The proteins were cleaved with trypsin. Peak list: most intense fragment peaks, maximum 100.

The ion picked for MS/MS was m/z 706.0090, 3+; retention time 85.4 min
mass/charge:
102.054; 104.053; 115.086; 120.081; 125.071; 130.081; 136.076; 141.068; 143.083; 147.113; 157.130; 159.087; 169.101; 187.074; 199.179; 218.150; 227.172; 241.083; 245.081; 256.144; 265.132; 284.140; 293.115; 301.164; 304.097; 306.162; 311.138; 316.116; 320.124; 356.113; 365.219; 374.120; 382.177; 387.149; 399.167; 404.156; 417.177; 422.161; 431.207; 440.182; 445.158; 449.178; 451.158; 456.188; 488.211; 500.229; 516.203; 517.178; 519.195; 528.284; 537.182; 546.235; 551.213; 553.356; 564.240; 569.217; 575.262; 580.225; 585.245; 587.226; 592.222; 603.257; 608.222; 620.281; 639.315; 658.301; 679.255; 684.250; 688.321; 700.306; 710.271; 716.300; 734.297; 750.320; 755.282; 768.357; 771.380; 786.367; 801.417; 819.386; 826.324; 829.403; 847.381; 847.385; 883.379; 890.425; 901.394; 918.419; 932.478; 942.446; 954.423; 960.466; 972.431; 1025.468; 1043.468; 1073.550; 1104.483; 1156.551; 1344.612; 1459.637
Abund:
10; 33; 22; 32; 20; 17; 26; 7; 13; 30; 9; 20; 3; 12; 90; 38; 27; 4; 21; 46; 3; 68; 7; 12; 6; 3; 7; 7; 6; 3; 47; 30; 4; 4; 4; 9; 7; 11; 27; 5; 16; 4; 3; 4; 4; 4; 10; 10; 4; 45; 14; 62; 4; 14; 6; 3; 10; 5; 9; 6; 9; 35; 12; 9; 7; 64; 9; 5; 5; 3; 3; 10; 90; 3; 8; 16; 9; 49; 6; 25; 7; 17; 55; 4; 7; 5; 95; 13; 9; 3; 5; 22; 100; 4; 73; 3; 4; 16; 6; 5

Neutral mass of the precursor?
The expression (m/z − 1.00728) × 3 evaluates to 2115.005 Da.

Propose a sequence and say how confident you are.
LLPWFDGMLAADEEYFAK, very high, 99%

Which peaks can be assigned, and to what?
imm. E	102.054
imm. M	104.053
internal AA-28	115.086
imm. F	120.081
imm. Y	136.076
internal AA	143.083
y1	147.113
a2	199.179
y2	218.150
b2	227.172
internal PW-28	256.144
internal PW	284.140
internal EY	293.115
internal DGM	304.097
internal YF	311.138
internal ADE	316.116
internal FDG	320.124
y3	365.219
internal DEE	374.120
internal YFA	382.177
internal AADE	387.149
internal PWF	431.207
internal EYF	440.182
internal ADEE	445.158
y4	528.284
internal DEEY	537.182
internal PWFD	546.235
internal PWFDG	603.257
y5-18	639.315
internal PWFDGM	734.297
y6-18	768.357
y6	786.367
y7-18	883.379
y7	901.394
b8-18	942.446
y8-18	954.423
b8	960.466
y8	972.431
y9	1043.468
b9	1073.550
y10	1156.551
y12	1344.612
y13	1459.637